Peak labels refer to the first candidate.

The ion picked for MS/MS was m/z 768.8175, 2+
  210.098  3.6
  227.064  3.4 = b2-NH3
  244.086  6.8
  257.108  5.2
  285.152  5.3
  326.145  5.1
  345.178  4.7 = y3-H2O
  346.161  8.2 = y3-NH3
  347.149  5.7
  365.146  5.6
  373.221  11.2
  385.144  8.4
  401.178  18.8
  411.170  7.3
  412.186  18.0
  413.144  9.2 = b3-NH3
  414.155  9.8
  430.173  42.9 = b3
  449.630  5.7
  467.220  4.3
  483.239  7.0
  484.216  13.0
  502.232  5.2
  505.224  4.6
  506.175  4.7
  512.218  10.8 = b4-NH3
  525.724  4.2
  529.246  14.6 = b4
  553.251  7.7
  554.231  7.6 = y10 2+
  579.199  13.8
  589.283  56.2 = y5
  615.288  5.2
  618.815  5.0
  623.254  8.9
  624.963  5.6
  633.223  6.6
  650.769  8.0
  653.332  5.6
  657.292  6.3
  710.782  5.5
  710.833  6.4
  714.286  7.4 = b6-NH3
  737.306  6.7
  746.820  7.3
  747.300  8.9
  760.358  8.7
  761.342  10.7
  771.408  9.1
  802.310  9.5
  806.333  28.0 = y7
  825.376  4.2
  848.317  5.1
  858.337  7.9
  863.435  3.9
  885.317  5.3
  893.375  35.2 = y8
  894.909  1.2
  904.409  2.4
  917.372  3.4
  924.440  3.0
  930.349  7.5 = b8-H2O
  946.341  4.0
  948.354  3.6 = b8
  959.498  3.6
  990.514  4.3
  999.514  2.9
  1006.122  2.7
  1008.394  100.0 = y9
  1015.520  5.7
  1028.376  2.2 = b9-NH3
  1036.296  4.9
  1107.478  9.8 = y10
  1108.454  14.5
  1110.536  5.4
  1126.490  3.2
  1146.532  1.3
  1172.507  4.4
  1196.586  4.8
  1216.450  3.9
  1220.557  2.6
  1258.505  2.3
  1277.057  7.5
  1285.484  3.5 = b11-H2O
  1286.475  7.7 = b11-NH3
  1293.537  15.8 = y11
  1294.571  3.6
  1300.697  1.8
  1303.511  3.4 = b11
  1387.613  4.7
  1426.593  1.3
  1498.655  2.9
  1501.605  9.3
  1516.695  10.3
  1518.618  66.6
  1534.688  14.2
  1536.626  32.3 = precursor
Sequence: QDWVDSGC[Carbamidomethyl]PEESK
Estimated probability: 99%
PTMs: carbamidomethylation on C8
Precursor mass error: +0.4 ppm
Explained intensity: 44%
Backbone bonds with an ion: 7 of 12
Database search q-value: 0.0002
Protein match: Plexin domain-containing protein 2 (PLXDC2, Q6UX71)
Residues: 364-376
Organism: Homo sapiens
Precursor neutral mass: 1535.620 Da

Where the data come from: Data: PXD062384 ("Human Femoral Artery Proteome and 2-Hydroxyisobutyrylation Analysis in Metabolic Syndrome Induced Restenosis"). The sample was obtained from Homo sapiens. The peptides result from digestion with trypsin. Acquisition was done on timsTOF Pro. Multiply charged fragments may be listed at their singly charged m/z, since the data were charge-deconvoluted.